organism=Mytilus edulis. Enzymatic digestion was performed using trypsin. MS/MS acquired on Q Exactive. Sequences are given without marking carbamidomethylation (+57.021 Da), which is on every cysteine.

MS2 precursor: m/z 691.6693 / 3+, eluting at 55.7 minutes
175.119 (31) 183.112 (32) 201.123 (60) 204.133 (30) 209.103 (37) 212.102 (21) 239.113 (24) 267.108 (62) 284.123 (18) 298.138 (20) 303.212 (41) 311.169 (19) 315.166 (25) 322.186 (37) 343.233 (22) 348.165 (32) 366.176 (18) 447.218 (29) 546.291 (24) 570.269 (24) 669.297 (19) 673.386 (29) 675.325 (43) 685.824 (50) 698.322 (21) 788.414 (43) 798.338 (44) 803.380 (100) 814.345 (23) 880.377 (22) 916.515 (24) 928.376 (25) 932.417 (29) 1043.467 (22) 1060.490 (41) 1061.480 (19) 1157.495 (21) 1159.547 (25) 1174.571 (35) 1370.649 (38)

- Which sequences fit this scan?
  HEVGFQDDTQKIEVNEGK
Confidence: secure, 99%

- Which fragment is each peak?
  204.133 y2 +GK, 447.218 y4 +NE, 546.291 y5 +V, 675.325 y6 +E, 788.414 y7 +I, 916.515 y8 +K, 267.108 b2 +HE, 366.176 b3 +V, 212.102 b4++ +G, 570.269 b5 +F, 698.322 b6 +Q, 928.376 b8 +DD, 1157.495 b10 +TQ, 315.166 y3-H2O, 348.165 b3-H2O, 239.113 a2

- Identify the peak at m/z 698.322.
  m/z 698.322 is b6: the first 6 residues (HEVGFQ), charge 1+.

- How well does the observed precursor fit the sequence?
  Taking 691.6676 as the calculated m/z, the error equals +2.4 ppm.